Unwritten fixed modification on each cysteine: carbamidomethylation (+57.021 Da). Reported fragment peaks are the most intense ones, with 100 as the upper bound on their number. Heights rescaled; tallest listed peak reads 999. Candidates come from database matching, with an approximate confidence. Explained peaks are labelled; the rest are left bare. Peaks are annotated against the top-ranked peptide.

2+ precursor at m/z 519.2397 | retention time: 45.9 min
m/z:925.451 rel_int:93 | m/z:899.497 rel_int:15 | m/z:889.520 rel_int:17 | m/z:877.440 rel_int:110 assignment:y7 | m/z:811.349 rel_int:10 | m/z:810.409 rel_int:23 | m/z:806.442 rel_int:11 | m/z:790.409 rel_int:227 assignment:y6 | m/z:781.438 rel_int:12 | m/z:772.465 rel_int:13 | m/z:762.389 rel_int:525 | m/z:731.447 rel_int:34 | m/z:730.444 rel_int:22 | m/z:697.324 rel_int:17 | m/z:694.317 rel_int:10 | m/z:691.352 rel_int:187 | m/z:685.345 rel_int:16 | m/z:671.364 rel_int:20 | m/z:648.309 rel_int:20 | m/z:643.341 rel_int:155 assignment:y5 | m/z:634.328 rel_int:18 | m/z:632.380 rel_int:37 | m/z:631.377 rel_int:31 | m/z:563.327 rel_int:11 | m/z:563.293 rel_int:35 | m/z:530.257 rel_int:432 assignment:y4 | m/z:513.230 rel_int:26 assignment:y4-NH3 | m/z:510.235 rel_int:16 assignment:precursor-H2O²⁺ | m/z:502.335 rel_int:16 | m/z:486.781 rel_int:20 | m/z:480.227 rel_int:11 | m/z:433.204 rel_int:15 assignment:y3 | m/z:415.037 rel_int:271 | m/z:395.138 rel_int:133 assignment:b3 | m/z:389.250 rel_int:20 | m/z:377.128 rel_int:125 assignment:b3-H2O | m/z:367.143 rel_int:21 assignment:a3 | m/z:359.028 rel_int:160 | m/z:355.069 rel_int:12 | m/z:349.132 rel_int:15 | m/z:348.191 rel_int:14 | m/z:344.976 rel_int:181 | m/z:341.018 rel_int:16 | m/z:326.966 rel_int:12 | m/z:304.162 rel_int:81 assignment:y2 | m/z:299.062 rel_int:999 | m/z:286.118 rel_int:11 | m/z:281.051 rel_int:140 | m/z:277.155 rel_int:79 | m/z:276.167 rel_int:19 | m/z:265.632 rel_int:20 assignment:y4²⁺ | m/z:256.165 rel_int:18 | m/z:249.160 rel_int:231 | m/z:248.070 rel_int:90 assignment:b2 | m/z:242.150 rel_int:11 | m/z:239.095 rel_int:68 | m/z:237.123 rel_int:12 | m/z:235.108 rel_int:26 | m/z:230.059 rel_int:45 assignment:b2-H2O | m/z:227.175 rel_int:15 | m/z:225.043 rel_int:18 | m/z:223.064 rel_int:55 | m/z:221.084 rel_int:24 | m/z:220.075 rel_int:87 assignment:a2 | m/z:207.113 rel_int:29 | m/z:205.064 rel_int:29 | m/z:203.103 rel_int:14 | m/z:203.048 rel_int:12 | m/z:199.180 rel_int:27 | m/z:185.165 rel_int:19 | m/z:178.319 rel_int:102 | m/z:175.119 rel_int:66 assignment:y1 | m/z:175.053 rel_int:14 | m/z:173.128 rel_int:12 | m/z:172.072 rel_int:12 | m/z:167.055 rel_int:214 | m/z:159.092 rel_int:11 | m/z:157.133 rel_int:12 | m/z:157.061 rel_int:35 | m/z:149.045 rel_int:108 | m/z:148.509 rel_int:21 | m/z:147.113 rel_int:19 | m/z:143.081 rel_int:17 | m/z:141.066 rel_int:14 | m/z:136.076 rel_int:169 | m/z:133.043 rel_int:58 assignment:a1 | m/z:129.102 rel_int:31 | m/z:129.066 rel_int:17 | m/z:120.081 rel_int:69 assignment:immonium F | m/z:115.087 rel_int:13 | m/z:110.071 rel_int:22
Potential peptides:
  CSFLPEER (99%)
Molecular formula: C44H68N12O15S
Monoisotopic mass: 1036.4648 Da
Precursor mass error: +0.1 ppm
Bonds covered: 7 of 7
Likely also present: LYAGATWTR [z=2] - y2 276.167, b2 277.155, b3 348.191, y4 563.293, y5 634.328, y6 691.352, y7 762.389, y8 925.451

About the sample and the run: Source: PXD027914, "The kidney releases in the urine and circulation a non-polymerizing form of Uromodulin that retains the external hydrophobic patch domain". The sample: organism: Homo sapiens; method: Orbitrap Fusion Lumos, trypsin digest, EThcD. Digest: trypsin. Fragmentation was carried out by HCD.